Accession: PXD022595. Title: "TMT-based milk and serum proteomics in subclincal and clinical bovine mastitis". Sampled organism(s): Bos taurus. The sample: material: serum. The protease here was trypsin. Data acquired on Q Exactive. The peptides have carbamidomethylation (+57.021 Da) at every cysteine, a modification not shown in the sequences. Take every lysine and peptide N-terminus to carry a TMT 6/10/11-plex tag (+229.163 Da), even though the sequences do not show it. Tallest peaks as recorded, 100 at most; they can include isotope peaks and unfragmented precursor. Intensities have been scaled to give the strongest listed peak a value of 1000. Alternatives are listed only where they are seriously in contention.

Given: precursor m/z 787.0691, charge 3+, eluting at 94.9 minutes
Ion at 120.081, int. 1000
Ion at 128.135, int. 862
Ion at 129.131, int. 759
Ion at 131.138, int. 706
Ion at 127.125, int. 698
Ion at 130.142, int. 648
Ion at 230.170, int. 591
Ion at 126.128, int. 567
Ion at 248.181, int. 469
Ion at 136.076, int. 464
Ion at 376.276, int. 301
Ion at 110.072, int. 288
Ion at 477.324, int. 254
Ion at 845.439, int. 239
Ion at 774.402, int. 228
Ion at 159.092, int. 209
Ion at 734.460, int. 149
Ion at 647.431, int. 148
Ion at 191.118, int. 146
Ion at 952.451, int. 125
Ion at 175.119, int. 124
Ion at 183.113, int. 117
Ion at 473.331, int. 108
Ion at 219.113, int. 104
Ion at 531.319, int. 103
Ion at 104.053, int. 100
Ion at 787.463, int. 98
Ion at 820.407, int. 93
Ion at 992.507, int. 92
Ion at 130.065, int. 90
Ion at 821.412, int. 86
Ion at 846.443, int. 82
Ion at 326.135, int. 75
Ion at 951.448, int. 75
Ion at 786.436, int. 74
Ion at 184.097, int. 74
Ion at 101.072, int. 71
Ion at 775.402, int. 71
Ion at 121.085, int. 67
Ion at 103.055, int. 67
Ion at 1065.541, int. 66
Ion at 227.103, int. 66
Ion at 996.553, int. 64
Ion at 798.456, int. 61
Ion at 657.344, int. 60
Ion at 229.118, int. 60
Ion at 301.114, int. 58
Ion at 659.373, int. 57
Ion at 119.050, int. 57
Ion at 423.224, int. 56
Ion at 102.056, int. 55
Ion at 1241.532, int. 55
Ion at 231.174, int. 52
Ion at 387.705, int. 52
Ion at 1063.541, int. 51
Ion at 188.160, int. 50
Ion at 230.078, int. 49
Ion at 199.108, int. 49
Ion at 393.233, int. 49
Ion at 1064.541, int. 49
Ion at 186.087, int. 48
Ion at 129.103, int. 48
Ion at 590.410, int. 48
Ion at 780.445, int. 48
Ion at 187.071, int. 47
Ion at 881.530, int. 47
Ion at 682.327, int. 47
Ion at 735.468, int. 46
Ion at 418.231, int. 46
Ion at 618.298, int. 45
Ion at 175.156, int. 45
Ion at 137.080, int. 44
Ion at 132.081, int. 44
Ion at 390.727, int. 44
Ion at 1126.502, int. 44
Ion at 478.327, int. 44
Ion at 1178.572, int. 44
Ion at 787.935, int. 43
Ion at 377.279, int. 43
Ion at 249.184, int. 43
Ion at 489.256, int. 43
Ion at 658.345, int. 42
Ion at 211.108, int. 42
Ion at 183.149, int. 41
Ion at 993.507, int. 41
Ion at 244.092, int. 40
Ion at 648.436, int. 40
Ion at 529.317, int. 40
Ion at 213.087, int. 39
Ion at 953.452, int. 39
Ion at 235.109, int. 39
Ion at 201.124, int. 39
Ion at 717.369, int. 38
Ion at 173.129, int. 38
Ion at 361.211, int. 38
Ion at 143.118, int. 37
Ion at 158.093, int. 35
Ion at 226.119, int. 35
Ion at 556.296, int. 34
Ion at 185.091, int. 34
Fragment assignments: [(101.072, "Q immonium"), (104.053, "M immonium"), (120.081, "F immonium"), (121.085, "F immonium iso1"), (126.128, "reporter"), (127.125, "reporter"), (128.135, "reporter"), (129.131, "reporter"), (130.142, "reporter"), (131.138, "reporter"), (230.170, "intact tag"), (231.174, "intact tag iso1"), (301.114, "internal ADN"), (361.211, "b1"), (376.276, "y1"), (377.279, "y1 iso1"), (418.231, "b2"), (477.324, "y2"), (478.327, "y2 iso1"), (531.319, "b3"), (590.410, "y3"), (647.431, "y4"), (648.436, "y4 iso1"), (659.373, "b4"), (734.460, "y5"), (735.468, "y5 iso1"), (774.402, "b5"), (775.402, "b5 iso1"), (845.439, "b6"), (846.443, "b6 iso1"), (881.530, "y6"), (992.507, "b7"), (993.507, "b7 iso1"), (996.553, "y7"), (1063.541, "b8"), (1064.541, "b8 iso1"), (1178.572, "b9")]
Peptide: MGIQDAFADNADFSGLTK (prob. 99%)
PTMs: only the fixed ones; Calculated monoisotopic mass: 2358.1931 Da; Intensity explained: 63%; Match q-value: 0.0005; Protein's organism: Bos taurus; Neutral mass: 2358.185 Da